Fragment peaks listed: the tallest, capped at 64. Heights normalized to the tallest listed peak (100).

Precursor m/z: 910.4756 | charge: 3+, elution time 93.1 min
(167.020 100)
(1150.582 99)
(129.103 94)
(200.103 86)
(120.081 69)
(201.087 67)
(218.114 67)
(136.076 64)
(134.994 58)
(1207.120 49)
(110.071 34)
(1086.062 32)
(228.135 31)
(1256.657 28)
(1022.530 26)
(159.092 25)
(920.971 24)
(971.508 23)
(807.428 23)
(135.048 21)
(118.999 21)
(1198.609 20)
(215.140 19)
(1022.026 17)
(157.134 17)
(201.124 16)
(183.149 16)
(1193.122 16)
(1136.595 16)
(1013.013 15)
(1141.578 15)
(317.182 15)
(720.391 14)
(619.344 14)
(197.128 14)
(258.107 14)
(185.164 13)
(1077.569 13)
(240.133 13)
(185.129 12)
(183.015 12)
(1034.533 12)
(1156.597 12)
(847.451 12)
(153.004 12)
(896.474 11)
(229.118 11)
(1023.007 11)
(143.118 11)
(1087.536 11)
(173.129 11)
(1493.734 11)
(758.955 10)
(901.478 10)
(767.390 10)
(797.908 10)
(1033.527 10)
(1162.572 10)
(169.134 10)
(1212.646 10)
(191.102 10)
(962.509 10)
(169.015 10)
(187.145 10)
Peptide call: KETFLTSPEELYRVFTTQELVQA 99%
Modifications: none
Chemical formula: C124H193N29O40
Calculated mass: 2728.3960 Da
Mass error: +3.3 ppm
Taxon: Homo sapiens
Precursor neutral mass: 2728.405 Da
Fragment ions:
| m/z | ion |
|---|---|
| 218.11 | y2+ +QA |
| 317.18 | y3+ +V |
| 619.34 | b5+ |
| 720.39 | b6+ +T |
| 807.43 | b7+ +S |
| 1033.53 | b9+ +PE |
| 1162.57 | b10+ +E |
| 797.91 | b13++ +LYR |
| 847.45 | b14++ +V |
| 920.97 | b15++ +F |
| 971.51 | b16++ +T |
| 1022.03 | b17++ +T |
| 1086.06 | b18++ +Q |
| 1150.58 | b19++ +E |
| 1207.12 | b20++ +L |
| 1256.66 | b21++ +V |
| 200.10 | y2-H2O+ |
| 201.09 | y2-NH3+ |
| 240.13 | b2-H2O+ |
| 962.51 | b16-H2O++ |
| 1013.01 | b17-H2O++ |
| 1141.58 | b19-H2O++ |
| 1198.61 | b20-NH3++ |
| 187.15 | int LT-CO |
| 197.13 | int LT-H2O |
| 215.14 | int LT |
| 228.14 | int VQ |
| 258.11 | int QE |
| 120.08 | Imm-F |
| 136.08 | Imm-Y |
| 1022.53 | b17++ 13C |
| 1034.53 | b9+ 13C |

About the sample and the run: Organisms in this study: Escherichia coli and Homo sapiens. The peptides were analyzed without enzymatic digestion. Fragmentation was carried out by HCD, with Orbitrap Exploris 480 as the instrument.